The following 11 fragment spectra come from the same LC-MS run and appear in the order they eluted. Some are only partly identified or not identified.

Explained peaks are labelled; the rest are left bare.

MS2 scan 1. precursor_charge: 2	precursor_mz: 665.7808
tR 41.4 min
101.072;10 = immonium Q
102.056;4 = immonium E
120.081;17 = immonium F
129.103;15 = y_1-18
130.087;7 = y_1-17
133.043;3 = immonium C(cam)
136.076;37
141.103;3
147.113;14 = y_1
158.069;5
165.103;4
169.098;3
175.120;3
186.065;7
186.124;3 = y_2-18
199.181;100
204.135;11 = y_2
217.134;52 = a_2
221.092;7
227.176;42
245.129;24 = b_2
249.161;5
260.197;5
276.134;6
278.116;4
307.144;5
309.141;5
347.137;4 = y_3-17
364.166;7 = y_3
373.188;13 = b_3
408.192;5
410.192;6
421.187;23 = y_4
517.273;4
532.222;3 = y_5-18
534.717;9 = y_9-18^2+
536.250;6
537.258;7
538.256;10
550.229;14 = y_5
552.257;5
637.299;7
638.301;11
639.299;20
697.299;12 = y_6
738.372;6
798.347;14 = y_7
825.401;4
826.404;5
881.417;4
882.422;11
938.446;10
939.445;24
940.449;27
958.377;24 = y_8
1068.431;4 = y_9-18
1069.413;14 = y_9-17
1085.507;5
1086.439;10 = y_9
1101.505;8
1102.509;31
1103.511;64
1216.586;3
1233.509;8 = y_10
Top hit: PFQC[Carbamidomethyl]TFEGC[Carbamidomethyl]GK, probability 0.99
Formula: C57H83N15O18S2
Monoisotopic mass: 1329.5482 Da
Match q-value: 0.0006
Precursor neutral mass: 1329.547 Da
Order taken from the database: none

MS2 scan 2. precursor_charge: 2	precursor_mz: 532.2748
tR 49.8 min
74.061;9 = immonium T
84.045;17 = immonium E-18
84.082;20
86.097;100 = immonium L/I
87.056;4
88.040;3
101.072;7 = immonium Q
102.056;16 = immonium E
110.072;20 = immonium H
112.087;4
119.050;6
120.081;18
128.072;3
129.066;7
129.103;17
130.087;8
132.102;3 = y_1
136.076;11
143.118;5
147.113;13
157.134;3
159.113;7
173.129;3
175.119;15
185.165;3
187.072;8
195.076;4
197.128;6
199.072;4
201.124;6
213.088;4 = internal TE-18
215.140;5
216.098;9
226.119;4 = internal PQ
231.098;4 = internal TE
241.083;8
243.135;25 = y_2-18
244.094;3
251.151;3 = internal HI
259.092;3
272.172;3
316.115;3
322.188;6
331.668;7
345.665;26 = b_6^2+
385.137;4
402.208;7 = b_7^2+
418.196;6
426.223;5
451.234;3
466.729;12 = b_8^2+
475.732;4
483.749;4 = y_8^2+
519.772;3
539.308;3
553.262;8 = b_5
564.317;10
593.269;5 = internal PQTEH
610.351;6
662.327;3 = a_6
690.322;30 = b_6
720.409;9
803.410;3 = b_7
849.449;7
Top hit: PPQTEHIEL, probability 0.90
Formula: C47H74N12O16
Monoisotopic mass: 1062.5346 Da
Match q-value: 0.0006
Precursor neutral mass: 1062.535 Da
Order taken from the database: P2-E5

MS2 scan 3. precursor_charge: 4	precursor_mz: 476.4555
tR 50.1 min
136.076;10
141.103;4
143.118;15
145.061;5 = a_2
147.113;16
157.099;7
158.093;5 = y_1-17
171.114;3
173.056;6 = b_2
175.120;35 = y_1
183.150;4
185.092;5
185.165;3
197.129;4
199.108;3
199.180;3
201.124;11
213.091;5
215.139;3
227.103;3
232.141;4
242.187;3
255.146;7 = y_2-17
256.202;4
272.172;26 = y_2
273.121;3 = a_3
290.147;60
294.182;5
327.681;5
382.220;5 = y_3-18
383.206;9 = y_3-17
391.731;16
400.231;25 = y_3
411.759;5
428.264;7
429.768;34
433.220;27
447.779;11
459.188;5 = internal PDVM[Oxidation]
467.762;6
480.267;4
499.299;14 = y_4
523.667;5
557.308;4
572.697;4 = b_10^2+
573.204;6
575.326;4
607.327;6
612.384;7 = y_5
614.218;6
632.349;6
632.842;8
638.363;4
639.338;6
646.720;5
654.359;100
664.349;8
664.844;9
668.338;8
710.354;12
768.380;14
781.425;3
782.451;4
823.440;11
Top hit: GDQENVHPDVM[Oxidation]LVQPR + an iron(III) ion in place of three protons (+52.911 Da) (site open), probability 0.40
Precursor neutral mass: 1901.793 Da

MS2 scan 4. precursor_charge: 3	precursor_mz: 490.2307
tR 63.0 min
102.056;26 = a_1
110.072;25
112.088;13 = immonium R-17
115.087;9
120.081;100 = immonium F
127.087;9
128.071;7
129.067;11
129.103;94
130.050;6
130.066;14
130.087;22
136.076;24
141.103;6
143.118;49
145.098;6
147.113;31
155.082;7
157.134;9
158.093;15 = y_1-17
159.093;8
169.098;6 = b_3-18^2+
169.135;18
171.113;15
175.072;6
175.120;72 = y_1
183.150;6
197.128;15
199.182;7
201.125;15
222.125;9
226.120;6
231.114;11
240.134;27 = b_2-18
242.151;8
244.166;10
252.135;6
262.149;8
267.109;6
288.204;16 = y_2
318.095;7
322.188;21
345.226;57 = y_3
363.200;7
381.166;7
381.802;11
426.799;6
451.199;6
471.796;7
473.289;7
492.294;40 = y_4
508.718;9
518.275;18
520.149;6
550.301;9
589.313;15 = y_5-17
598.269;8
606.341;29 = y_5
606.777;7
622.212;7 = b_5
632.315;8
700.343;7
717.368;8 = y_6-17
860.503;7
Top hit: EKPVDLQNFGLR plus an iron(III) ion in place of three protons (+52.911 Da), site not determined, probability 0.90
Precursor neutral mass: 1467.670 Da

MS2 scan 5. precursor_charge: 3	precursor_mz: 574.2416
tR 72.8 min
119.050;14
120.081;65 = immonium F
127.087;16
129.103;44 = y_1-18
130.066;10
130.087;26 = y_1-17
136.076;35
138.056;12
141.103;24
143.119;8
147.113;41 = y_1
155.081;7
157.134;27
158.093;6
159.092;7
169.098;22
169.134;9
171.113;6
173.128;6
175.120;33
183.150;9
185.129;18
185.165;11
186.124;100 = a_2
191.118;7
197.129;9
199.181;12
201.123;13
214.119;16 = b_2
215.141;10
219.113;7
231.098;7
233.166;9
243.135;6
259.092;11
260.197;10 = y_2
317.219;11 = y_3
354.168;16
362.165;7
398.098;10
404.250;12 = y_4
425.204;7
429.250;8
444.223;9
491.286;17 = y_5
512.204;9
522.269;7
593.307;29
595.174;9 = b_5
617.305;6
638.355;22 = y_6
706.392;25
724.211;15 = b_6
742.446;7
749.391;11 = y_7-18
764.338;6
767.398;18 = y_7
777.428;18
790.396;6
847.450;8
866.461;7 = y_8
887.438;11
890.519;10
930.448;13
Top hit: NVQAEEMVEFSSGLK with an iron(III) ion in place of three protons (+52.911 Da) (unlocalised), probability 0.90
Precursor neutral mass: 1719.703 Da

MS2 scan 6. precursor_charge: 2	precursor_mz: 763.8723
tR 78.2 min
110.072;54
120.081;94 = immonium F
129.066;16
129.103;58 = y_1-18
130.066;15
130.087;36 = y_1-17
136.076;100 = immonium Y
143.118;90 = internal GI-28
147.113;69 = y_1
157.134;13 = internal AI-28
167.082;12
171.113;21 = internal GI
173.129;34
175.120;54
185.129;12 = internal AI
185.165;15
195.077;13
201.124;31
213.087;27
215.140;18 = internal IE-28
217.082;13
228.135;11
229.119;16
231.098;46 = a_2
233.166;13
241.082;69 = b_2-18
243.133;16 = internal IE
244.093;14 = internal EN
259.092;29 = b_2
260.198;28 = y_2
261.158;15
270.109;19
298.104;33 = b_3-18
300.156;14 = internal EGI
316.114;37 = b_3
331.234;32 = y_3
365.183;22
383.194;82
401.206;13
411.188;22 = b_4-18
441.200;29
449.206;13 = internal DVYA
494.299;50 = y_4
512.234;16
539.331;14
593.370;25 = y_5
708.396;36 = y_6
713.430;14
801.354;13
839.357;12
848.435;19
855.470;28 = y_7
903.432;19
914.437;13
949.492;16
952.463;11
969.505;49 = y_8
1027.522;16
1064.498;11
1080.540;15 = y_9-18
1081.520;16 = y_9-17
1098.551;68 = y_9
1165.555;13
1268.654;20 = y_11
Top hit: EEGIENFDVYAIK, probability 0.99
Formula: C69H103N15O24
Monoisotopic mass: 1525.7300 Da
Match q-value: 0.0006
Precursor neutral mass: 1525.730 Da
Order taken from the database: none

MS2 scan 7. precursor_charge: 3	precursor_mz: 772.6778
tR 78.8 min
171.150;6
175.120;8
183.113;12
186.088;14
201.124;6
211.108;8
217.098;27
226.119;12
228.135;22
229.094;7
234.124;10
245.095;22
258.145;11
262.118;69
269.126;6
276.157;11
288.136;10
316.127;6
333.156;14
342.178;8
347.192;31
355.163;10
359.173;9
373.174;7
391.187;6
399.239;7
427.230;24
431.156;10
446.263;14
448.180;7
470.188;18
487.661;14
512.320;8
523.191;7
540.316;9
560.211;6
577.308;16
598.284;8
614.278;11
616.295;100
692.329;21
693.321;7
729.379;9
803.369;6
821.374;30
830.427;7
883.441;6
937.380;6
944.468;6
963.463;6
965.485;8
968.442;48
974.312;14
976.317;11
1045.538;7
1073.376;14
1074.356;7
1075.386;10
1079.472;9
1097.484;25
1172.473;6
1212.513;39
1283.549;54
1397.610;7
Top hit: no confident match
Precursor neutral mass: 2315.012 Da

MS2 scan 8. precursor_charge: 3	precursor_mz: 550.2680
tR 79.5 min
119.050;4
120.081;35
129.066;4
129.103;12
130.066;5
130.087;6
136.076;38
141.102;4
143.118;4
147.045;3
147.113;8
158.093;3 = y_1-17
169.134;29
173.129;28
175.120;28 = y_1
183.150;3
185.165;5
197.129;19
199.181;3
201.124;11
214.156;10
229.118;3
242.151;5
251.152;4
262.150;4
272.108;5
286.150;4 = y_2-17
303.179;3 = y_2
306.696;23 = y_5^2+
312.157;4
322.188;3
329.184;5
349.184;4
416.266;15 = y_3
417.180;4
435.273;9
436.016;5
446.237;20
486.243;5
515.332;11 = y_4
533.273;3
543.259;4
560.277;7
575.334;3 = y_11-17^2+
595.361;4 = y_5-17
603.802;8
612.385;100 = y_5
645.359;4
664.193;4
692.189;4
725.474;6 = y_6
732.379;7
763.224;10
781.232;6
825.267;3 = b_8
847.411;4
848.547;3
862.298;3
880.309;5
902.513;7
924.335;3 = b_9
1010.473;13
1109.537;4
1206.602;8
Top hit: EQTADGVAVIPVLQR with an iron(III) ion in place of three protons (+52.911 Da) (unlocalised), probability 0.90
Precursor neutral mass: 1647.782 Da

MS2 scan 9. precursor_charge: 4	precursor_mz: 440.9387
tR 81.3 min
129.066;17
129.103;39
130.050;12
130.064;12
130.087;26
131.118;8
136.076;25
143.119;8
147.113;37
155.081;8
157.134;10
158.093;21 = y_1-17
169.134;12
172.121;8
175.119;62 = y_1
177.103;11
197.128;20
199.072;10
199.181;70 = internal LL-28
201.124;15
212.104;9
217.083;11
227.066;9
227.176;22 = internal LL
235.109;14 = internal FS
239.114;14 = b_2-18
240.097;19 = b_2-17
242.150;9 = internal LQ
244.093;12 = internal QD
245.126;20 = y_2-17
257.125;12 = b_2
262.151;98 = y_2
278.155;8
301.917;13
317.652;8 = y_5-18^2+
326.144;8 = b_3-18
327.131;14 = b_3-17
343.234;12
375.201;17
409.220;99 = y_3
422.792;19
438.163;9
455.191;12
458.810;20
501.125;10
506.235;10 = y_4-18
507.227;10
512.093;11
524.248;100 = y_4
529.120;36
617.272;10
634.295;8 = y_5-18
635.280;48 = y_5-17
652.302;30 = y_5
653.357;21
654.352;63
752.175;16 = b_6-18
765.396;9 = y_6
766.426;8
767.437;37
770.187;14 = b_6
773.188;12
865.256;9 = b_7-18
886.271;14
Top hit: QQSEEDLLLQDFSR with an iron(III) ion in place of three protons (+52.911 Da) (unlocalised), probability 0.90
Precursor neutral mass: 1759.726 Da

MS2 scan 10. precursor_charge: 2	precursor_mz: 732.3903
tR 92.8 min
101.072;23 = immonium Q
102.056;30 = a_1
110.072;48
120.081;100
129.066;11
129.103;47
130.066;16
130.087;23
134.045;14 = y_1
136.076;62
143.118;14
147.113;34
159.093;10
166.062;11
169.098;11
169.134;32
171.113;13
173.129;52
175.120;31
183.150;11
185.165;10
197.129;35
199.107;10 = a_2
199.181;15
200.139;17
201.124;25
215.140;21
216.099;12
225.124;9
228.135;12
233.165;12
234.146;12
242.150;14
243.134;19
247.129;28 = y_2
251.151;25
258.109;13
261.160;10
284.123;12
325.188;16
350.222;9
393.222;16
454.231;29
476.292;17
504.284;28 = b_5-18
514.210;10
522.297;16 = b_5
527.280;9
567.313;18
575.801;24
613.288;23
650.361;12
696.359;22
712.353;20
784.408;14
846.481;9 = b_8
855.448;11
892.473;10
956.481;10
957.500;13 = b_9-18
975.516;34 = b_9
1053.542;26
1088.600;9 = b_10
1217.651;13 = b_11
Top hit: EPVPVPVQEIEID, probability 0.90
Formula: C66H106N14O23
Monoisotopic mass: 1462.7555 Da
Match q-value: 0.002
Precursor neutral mass: 1462.766 Da
Order taken from the database: E1-V5, P6-Q8

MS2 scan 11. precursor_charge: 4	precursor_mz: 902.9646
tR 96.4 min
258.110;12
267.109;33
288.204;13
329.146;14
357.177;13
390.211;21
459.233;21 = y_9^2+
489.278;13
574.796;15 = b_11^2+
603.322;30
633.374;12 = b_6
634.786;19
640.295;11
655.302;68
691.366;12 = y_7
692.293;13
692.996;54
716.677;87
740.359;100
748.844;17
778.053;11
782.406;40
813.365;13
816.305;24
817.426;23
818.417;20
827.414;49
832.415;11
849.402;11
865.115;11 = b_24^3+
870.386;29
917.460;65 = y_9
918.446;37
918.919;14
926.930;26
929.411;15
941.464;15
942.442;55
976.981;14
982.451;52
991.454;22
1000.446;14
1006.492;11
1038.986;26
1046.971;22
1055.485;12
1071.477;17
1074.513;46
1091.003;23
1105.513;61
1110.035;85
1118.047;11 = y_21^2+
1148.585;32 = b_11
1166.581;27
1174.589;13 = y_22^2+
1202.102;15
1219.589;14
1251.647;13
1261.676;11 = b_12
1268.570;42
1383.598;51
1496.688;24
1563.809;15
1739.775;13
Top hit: PTHVVVTLEDGIIGC[Carbamidomethyl]IHASHILDDVPEGTSPTTK, probability 0.60
Precursor neutral mass: 3607.829 Da

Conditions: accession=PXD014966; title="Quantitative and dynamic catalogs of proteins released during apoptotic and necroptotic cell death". Source species: Homo sapiens. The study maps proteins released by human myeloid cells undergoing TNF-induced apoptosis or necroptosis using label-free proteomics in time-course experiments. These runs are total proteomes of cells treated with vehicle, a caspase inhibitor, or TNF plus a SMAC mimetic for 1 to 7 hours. Protease: trypsin. Fragmentation technique: HCD.